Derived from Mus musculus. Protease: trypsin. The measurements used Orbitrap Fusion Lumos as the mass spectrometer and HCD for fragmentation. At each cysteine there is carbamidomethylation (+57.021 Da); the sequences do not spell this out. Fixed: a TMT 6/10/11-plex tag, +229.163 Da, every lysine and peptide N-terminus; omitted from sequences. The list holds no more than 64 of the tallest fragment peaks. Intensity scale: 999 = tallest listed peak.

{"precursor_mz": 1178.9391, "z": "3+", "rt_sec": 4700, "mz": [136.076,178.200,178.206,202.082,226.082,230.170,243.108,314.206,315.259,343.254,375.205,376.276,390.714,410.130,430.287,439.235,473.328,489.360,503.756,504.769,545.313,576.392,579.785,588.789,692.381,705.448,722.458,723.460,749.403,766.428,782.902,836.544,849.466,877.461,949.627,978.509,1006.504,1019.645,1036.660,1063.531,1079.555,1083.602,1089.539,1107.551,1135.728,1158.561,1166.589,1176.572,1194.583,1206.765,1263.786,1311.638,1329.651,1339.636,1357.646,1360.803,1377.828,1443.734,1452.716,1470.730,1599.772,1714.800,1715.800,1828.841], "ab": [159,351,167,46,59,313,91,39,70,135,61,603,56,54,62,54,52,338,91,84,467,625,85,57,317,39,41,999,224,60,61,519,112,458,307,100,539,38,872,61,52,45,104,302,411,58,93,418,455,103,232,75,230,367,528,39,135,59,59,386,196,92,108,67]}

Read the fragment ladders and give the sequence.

The precursor appears at m/z 1178.9391 with charge 3+; its neutral mass is 3533.795 Da.

The y-ion series, read from the C-terminus, with a start of 19.018 (water plus a proton):
y1 376.276: +357.258 = K(+229.16)
y2 489.360: +113.084 = L/I
y3 576.392: +87.032 = S
y4 723.460: +147.068 = F
y5 836.544: +113.084 = L/I
y6 949.627: +113.083 = L/I
y7 1036.660: +87.033 = S
y8 1135.728: +99.068 = V
y9 1206.765: +71.037 = A
y10 1263.786: +57.021 = G
y11 1377.828: +114.042 = N
Gap between the last y ion and the whole peptide (MH+): 2156.97 = a stretch of undetermined residues

b ladder from the N-terminus, baseline proton = 1.007:
b1 343.254: +342.247 = L/I with the terminal +229.16
b2 430.287: +87.033 = S
b3 545.313: +115.026 = D
b4 692.381: +147.068 = F
b5 749.403: +57.022 = G
b6 877.461: +128.058 = Q
b7 1006.504: +129.043 = E
b8 1107.551: +101.047 = T
b9 1194.583: +87.032 = S
b10 1357.646: +163.063 = Y
b11 1470.730: +113.084 = L/I
b12 1599.772: +129.042 = E
b13 1714.800: +115.028 = D
b14 1828.841: +114.041 = N

From b 1828.841, y 1377.828 and the neutral mass: 329.14 = a stretch of undetermined residues

Partial sequence: LSDFGQETSYLEDN(329.14 Da)NGAVSLLFSLK. Any L could be I.

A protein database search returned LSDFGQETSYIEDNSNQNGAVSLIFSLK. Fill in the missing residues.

SNQ weighs 329.134, for the gap of 329.14.
Whole peptide: calculated 3533.793 Da, measured 3533.795.

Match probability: 99%
Marked peaks:
136.076: Y immonium
202.082: int(NS)
230.170: intact tag
243.108: int(NQ)
314.206: int(SLI)
315.259: a1
343.254: b1
376.276: y1
430.287: b2
489.360: y2
545.313: b3
576.392: y3
692.381: b4
705.448: y4-H2O
723.460: y4
749.403: b5
836.544: y5
849.466: a6
877.461: b6
949.627: y6
978.509: a7
1006.504: b7
1036.660: y7
1079.555: a8
1089.539: b8-H2O
1107.551: b8
1135.728: y8
1166.589: a9
1176.572: b9-H2O
1194.583: b9
1206.765: y9
1263.786: y10
1329.651: a10
1339.636: b10-H2O
1357.646: b10
1360.803: y11-NH3
1377.828: y11
1452.716: b11-H2O
1470.730: b11
1599.772: b12
1714.800: b13
1715.800: b13 13C
1828.841: b14